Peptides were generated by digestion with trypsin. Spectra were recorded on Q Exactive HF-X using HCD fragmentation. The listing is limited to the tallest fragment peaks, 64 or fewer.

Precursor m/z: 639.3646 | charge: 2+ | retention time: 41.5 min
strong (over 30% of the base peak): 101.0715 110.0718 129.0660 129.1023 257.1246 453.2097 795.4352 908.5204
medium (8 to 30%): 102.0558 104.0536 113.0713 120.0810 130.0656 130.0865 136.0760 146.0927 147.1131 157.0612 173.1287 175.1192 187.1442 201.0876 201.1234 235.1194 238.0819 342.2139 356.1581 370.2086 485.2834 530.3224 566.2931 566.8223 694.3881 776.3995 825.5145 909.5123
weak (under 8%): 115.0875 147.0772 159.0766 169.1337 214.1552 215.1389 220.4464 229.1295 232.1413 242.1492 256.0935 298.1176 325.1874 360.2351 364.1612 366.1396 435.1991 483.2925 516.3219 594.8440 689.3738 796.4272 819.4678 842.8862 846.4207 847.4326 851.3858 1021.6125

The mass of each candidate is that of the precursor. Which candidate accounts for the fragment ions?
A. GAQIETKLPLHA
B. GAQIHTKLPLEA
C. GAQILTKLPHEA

Chosen: C (GAQILTKLPHEA). Match counts for b and y ions: 6 for A, 7 for B and 14 for C.

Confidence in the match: very strong
Fragment assignments: b3 at 257.1246; a2 at 101.0715; y4 at 453.2097; b2 at 129.0660; immonium H at 110.0718; y8 at 908.5204; y7 at 795.4352; b4 at 370.2086; internal-PH at 235.1194; y2-H2O at 201.0876; y3 at 356.1581; internal-LT-CO at 187.1442; y10-NH3^2 at 566.8223; y5 at 566.2931; b10^2 at 530.3224; immonium E at 102.0558; y6 at 694.3881; b8 at 825.5145; a4 at 342.2139; internal-QI-CO at 214.1552; y9 at 1021.6125; internal-QI at 242.1492; internal-PHE at 364.1612; b5 at 483.2925; b11^2 at 594.8440; internal-LT at 215.1389; a3 at 229.1295; y4-H2O at 435.1991